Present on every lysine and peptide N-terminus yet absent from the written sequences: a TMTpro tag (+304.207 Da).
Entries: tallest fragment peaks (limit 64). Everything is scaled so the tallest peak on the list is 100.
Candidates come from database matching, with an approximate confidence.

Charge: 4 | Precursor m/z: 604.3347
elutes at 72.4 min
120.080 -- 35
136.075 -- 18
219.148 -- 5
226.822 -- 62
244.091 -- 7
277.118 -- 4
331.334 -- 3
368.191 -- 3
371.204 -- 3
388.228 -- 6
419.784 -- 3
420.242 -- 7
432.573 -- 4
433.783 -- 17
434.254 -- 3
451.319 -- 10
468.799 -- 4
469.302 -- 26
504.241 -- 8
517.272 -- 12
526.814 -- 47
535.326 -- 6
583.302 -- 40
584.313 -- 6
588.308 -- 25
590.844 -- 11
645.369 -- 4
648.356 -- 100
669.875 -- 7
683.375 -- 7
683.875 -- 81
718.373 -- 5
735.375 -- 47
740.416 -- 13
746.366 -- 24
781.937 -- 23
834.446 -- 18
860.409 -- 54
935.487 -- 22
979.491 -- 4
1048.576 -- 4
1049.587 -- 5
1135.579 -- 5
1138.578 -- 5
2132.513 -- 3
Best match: EKADQDAITVFAENVR
How sure: 99%
Runners-up: none
Elemental formula: C93[13C]14H174N24[15N]4O34
Theoretical neutral mass: 2413.3098 Da
Mass error: -0.1 ppm
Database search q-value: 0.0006
Protein's organism: Bdellovibrio bacteriovorus
Observed mass: 2413.310 Da
Order not fixed by the main ion series: N14-R16
Peaks accounted for: {"120.08": "imm(F)", "244.09": "internal-DQ", "368.19": "y6^2", "371.20": "y3-NH3", "388.23": "y3", "433.78": "b2^2", "434.25": "b1", "469.30": "b3^2", "517.27": "y4", "526.81": "b4^2", "588.31": "y5", "590.84": "b5^2", "648.36": "b6^2", "683.88": "b7^2", "735.38": "y6", "740.42": "b8^2", "781.94": "b9-H2O^2", "834.45": "y7", "935.49": "y8", "1048.58": "y9", "1049.59": "y9 13C"}

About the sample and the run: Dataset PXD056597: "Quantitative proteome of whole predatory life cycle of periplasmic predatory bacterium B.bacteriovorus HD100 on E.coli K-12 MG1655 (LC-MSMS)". Taxon: Bdellovibrio bacteriovorus HD100. Peptides were generated by digestion with trypsin. Note that the instrument was Orbitrap Fusion Lumos.